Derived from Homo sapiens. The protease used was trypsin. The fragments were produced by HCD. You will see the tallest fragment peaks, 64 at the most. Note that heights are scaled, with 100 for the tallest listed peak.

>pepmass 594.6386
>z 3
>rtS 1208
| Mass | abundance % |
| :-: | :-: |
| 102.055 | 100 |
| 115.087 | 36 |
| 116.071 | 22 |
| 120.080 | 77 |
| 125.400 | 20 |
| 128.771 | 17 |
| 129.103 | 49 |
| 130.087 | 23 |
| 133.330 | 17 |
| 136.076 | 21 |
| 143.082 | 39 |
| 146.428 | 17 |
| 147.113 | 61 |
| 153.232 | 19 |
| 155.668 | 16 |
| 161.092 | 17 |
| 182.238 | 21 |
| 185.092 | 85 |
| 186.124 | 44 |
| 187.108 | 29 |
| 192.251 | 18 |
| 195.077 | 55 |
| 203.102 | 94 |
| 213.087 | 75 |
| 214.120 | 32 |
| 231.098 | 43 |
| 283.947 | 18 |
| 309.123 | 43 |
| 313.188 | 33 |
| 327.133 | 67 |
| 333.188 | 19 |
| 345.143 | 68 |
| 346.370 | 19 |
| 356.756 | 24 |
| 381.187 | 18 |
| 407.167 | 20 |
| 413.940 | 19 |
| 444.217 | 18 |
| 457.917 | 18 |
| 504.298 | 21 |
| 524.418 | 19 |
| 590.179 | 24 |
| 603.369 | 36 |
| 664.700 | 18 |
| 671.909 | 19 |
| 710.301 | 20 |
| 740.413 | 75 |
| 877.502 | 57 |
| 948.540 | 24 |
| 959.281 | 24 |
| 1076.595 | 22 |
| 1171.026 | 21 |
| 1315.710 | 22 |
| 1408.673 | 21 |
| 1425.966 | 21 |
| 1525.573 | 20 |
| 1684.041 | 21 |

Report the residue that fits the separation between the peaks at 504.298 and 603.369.
With a residue mass of 99.068, valine (V) matches the gap of 99.071.

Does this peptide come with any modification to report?
Reportable modification: yes; acetylation on the N-terminus.

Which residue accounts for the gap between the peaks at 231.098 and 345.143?
gap=114.045; residue=asparagine (N); residue mass=114.043

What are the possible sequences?
(ac)-STNVVYQAHHVSRNK - 99%

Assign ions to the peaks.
{"a(1)": 102.06, "a(2)": 203.10, "b(2)-H2O": 213.09, "y(6)": 740.41, "b(3)": 345.14, "b(3)-H2O": 327.13, "y(1)": 147.11, "y(1)-H2O": 129.10, "b(2)": 231.10, "y(5)": 603.37, "int. NVV": 313.19, "y(1)-NH3": 130.09, "y(9)": 1076.60, "y(4)": 504.30, "imm(Y)": 136.08, "b(4)": 444.22}

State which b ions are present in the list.
b2, b3 and b4.

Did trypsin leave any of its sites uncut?
Yes: after R13 (1 in all).

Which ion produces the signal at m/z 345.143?
It is b(3) at m/z 345.143: the first 3 residues (STN), charge 1+.

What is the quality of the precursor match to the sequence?
Error in ppm: -1.6 (calculated m/z 594.6396).